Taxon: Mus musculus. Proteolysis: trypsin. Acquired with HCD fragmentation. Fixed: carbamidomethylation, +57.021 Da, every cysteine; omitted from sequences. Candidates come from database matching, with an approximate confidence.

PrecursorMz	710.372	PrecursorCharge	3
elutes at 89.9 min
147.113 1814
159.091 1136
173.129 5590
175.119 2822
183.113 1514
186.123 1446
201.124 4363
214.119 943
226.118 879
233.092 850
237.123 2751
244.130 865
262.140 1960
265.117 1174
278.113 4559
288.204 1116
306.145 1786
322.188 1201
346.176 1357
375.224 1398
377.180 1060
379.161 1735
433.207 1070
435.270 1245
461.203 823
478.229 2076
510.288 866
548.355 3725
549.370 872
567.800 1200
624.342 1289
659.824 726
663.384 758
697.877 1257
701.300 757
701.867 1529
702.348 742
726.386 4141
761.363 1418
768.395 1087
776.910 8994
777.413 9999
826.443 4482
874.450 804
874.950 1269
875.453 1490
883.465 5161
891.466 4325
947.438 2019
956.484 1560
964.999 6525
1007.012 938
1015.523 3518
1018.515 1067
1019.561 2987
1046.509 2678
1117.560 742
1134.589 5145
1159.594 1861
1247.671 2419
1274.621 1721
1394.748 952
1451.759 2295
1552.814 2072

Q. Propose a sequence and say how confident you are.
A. VTYNVTGFIDKNNDLLFR
Reliability: firm, 99%

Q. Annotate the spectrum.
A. 777.413 [y13++ isotope] | 776.910 [y13++] | 964.999 [y16++] | 173.129 [a2] | 883.465 [y15++] | 1134.589 [y9] | 278.113 [int. YN] | 826.443 [y14++] | 201.124 [b2] | 891.466 [y7] | 726.386 [y12++] | 548.355 [y4] | 1015.523 [y17++] | 1019.561 [y8] | 175.119 [y1] | 237.123 [int. TY-CO] | 1247.671 [y10] | 1451.759 [y12] | 478.229 [b4] | 1552.814 [y13] | 306.145 [int. TGF] | 379.161 [int. TYN] | 956.484 [y16-NH3++] | 183.113 [b2-H2O] | 875.453 [y15-NH3++ isotope] | 186.123 [int. NV-CO] | 346.176 [b3-H2O] | 624.342 [y10++] | 874.950 [y15-NH3++] | 697.877 [y11++] | 435.270 [y3] | 322.188 [y2] | 567.800 [y9++] | 265.117 [int. TY] | 768.395 [y13-NH3++] | 433.207 [int. GFID] | 377.180 [int. YNV] | 1394.748 [y11] | 214.119 [int. NV] | 1007.012 [y17-NH3++] | 510.288 [y8++] | 244.130 [int. DK] | 461.203 [b4-NH3] | 874.450 [y7-NH3] | 663.384 [y5] | 1117.560 [y9-NH3]